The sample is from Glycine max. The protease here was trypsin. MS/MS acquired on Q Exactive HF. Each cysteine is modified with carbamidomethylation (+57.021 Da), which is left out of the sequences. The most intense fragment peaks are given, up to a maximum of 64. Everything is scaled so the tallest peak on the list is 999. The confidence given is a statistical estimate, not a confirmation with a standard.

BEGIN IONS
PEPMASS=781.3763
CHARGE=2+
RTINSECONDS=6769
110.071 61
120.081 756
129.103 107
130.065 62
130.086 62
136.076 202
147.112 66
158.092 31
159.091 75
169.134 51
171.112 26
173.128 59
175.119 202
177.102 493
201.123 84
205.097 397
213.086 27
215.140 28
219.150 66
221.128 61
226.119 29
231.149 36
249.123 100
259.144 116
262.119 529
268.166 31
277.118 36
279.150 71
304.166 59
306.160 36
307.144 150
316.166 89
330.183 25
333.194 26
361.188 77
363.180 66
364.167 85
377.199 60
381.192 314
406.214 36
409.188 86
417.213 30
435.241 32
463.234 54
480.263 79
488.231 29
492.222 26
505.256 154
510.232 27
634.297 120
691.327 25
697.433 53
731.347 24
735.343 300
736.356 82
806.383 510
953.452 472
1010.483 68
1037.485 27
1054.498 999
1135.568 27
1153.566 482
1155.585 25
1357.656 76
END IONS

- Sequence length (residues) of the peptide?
  Residue count: 14.

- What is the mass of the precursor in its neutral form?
  With 1.00728 as the proton mass, (m/z − 1.00728) × 2 = 1560.738 Da.

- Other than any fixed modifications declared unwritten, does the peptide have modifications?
  No reportable modification.

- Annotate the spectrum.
  y1+	175.119
y2+	306.160
y3+	377.199
y4+	505.256
y5+	634.297
y6+	735.343
y7+	806.383
y8+	953.452
y9+	1054.498
y10+	1153.566
y12+	1357.656
b2+	205.097
b3+	262.119
b4+	409.188
y1-NH3+	158.092
y4-NH3+	488.231
a2+	177.102
a4+	381.192
VT-CO internal	173.128
VT internal	201.123
TF-CO internal	221.128
TF internal	249.123
GFV internal	304.166
immonium F	120.081

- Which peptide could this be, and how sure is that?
  GFGFVTFATEQAMR (prob. 99%)

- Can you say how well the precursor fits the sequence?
  Compared with the calculated m/z (781.3770), the error amounts to -0.9 ppm.

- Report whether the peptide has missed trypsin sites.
  Zero missed sites.